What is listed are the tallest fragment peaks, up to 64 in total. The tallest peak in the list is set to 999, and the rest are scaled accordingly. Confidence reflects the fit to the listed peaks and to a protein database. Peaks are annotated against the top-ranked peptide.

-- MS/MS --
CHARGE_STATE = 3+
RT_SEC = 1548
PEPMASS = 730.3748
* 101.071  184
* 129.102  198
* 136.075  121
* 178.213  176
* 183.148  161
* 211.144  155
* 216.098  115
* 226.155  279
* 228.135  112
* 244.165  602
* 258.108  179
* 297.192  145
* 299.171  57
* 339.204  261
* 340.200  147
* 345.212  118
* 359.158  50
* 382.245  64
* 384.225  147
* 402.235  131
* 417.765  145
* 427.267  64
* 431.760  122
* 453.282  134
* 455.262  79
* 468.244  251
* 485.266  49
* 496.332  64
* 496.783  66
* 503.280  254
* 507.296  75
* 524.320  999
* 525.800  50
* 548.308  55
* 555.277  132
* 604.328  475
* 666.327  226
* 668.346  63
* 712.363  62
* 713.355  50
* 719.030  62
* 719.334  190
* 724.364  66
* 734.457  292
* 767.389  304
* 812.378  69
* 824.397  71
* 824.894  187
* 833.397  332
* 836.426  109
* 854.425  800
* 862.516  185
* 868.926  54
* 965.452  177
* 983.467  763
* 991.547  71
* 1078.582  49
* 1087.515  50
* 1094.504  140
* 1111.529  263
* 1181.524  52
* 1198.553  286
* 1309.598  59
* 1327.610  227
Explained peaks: immonium Q (101.071), y1-H2O (129.102), immonium Y (136.075), int PL-CO (183.148), int PL (211.144), int SQ (216.098), b2 (226.155), int NL (228.135), y2 (244.165), int QE (258.108), int NLA (299.171), int PLQ (339.204), b3 (340.200), y3 (345.212), y4-H2O (384.225), y4 (402.235), int KNLA (427.267), b8(2+) (431.760), b4 (453.282), int PLQE (468.244), y5-H2O (485.266), y5 (503.280), b5-NH3 (507.296), b5 (524.320), int PLQES (555.277), y6 (604.328), b12(2+) (668.346), y13-H2O(2+) (719.334), parent-H2O(3+) (724.364), b7 (734.457), y7 (767.389), y15-H2O(2+) (824.397), y15-NH3(2+) (824.894), y15(2+) (833.397), y8-H2O (836.426), y8 (854.425), b8 (862.516), y16(2+) (868.926), y9-H2O (965.452), y9 (983.467), b9 (991.547), b10 (1078.582), y10-NH3 (1094.504), y10 (1111.529), y11-NH3 (1181.524), y11 (1198.553), y12-H2O (1309.598), y12 (1327.610)
Shortlist:
1. PKNLAPLQESQESYTTGTPK, 99%
Molecular formula: C95H153N25O34
Monoisotopic mass: 2188.1012 Da
Precursor error: +0.6 ppm
Bonds covered: 16 of 19
Residues whose order the peaks leave open: P1-K2, P6-L7, P19-K20

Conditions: Experimental condition: run type: standard; material: synthetic tryptic peptide pool. Mass spectrometer: Orbitrap Fusion ETD. Fragmentation method: HCD. No biological sample was used; the peptides were synthesised.